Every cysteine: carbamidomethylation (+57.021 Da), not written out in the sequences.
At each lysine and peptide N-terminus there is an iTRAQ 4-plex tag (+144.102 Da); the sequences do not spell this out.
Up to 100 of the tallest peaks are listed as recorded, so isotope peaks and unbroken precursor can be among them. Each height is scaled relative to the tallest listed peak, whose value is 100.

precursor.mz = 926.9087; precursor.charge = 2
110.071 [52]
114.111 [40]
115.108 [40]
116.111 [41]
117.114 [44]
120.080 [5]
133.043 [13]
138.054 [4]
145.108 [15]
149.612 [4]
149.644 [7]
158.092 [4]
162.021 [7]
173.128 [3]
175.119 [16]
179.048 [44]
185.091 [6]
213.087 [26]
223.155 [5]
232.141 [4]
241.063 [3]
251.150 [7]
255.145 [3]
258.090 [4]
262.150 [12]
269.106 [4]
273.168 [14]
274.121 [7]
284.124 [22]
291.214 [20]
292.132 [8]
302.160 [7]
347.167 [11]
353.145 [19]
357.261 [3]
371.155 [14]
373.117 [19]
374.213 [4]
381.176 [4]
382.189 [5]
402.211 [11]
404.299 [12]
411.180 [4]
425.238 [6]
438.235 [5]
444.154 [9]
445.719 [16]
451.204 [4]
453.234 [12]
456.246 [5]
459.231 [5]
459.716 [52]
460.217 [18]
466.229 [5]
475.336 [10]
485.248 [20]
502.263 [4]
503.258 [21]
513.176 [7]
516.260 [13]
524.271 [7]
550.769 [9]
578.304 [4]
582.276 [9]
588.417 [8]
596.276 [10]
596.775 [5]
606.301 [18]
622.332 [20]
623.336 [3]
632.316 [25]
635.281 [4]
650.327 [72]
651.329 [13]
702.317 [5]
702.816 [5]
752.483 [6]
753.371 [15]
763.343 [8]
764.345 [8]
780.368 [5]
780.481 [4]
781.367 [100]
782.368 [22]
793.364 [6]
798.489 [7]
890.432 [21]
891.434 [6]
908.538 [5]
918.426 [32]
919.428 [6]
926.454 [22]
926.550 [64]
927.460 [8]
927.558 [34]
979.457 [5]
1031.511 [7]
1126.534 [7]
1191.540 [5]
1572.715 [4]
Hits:
1) QETFMHLCPDASLC: secure
Mass error: -2.5 ppm; Share of listed intensity explained: 62%; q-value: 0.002; Source protein: Beta-defensin 25 (Defb25, Q30KN8); Residues: 41-54; Precursor neutral mass: 1851.803 Da; Peptide ends: one end was not made by the enzyme
Annotation: y1 at 179.048, y2 at 292.132, b1 at 273.168, b2 at 402.211, b3 at 503.258, b4 at 650.327, b5 at 781.367, b6 at 918.426, b7 at 1031.511, b7++ at 516.260, b8 at 1191.540, b8++ at 596.276, b10++ at 702.317, y2-H2O at 274.121, b3-H2O at 485.248, b4-H2O at 632.316, a2 at 374.213, a4 at 622.332, a5 at 753.371, a6 at 890.432, int PD-CO at 185.091, int PD at 213.087, int HL-CO at 223.155, int HL at 251.150, int CP at 258.090, int MH at 269.106, int PDA at 284.124, int PDAS at 371.155, int CPD at 373.117, int MHL at 382.189, int HLC at 411.180, int CPDA at 444.154, H immonium at 110.071, F immonium at 120.080, C(cam) immonium at 133.043, intact tag at 145.108, reporter at 114.111, reporter at 115.108, reporter at 116.111, reporter at 117.114, b8++ 13C at 596.775, a4 13C at 623.336, b4 13C at 651.329, b10++ 13C at 702.816, b5 13C at 782.368, a6 13C at 891.434, b6 13C at 919.428

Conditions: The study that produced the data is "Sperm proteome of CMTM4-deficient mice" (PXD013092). Source species: Mus musculus. The sample: material: sperm; itraq mix: Cmtm4 knockout and wild type. The peptides result from digestion with trypsin. The instrument in this experiment was Q Exactive.